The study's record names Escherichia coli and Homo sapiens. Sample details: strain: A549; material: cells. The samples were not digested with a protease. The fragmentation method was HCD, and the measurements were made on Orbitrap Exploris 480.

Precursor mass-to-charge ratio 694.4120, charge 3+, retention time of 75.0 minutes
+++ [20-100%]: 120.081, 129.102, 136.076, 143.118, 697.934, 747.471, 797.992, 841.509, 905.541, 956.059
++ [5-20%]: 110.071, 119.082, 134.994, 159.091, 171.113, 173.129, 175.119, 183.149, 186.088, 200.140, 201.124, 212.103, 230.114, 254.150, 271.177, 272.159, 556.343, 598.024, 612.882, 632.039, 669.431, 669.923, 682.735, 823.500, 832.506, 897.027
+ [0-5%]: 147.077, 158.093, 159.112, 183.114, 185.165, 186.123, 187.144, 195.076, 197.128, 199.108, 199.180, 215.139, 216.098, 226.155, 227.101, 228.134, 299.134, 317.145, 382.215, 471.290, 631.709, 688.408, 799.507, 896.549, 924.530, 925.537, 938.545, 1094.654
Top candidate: GLTQSTVGIIGLGRIGQAIAR
Probability correct: 99%
Other possibilities: none
Calculated mass: 2080.2117 Da
Error: +1.2 ppm
Matched intensity: 69%
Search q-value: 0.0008
Residues the ladder does not order: G1-L2, G11-L12, G13-A20
Matched peaks: a2 (143.118) | y1-NH3 (158.093) | b2 (171.113) | int. TV-CO (173.129) | y1 (175.119) | int. TV-H2O (183.114) | int. GQ (186.088) | int. LT-CO (187.144) | int. LT-H2O (197.128) | int. TV (201.124) | int. TQ-H2O (212.103) | int. LT (215.139) | int. QS (216.098) | int. GLG (228.134) | int. TQ (230.114) | b3-H2O (254.150) | b3 (272.159) | int. TQS-H2O (299.134) | int. TQS (317.145) | b4-H2O (382.215) | y9 2+ (471.290) | y11 2+ (556.343) | y12 2+ (612.882) | y13 2+ (669.431) | precursor-H2O 3+ (688.408) | y14 2+ (697.934) | y15 2+ (747.471) | y16 2+ (797.992) | y17-H2O 2+ (832.506) | y17 2+ (841.509) | y18-NH3 2+ (897.027) | y18 2+ (905.541) | y9-NH3 (924.530) | y9-NH3 iso1 (925.537) | y19 2+ (956.059) | y11-NH3 (1094.654)